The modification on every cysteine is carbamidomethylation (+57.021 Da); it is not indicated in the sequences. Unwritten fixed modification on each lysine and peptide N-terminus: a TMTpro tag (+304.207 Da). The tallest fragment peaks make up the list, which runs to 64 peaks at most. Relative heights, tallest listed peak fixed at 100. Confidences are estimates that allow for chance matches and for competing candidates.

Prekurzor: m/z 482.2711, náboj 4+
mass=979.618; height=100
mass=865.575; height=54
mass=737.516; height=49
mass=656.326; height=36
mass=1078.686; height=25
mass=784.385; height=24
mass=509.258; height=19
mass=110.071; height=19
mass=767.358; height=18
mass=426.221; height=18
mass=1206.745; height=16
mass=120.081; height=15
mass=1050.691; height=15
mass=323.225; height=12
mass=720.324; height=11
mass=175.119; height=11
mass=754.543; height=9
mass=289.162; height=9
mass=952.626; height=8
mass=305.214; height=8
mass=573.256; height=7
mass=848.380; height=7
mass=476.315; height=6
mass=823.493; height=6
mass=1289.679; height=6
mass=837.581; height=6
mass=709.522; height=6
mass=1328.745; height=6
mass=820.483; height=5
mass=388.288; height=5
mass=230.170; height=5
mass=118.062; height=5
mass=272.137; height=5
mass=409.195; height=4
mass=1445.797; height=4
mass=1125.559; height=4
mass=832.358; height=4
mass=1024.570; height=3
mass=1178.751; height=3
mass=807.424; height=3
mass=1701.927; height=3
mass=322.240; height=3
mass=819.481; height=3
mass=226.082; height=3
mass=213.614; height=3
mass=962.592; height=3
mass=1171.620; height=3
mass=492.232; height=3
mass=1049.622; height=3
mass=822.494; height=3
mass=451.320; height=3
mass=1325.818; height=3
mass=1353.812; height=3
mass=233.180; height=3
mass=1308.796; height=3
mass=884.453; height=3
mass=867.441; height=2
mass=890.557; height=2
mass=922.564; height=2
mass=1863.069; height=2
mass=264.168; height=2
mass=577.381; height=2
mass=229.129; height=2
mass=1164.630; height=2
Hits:
  KQNVQFM(+15.99)HNR - 0.99
Modifications: oxidation on M7
Precursor error: +0.1 ppm
Share of listed intensity explained: 75%
Backbone bonds with an ion: 9 of 9
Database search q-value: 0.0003
From protein: ubiquitinyl hydrolase 1 (Usp9x, A0A0G2K2C7)
Residues: 1998-2007
Organism: Rattus norvegicus
Neutral mass: 1925.055 Da
Order taken from the database: none
Peak labels: {"175.119": "y1", "289.162": "y2", "426.221": "y3", "213.614": "y3 2+", "573.256": "y4", "720.324": "y5", "848.380": "y6", "737.516": "b1", "865.575": "b2", "979.618": "b3", "1078.686": "b4", "1206.745": "b5", "1353.812": "b6", "272.137": "y2-NH3", "409.195": "y3-NH3", "509.258": "y4-CH4SO", "656.326": "y5-CH4SO", "784.385": "y6-CH4SO", "1125.559": "y9-CH4SO", "962.592": "b3-NH3", "709.522": "a1", "837.581": "a2", "1050.691": "a4", "1178.751": "a5", "1325.818": "a6", "110.071": "imm H", "120.081": "imm F", "305.214": "cleaved tag"}

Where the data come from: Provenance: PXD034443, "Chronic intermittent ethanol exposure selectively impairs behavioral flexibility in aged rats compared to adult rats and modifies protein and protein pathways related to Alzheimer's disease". Sample origin: Rattus norvegicus. Sample details: material: hippocampus; time: aged (70 weeks old at start); tmt mix: ethanol gavage and water gavage rats; fraction: 15. For digestion, trypsin was used. Data acquired on Q Exactive HF.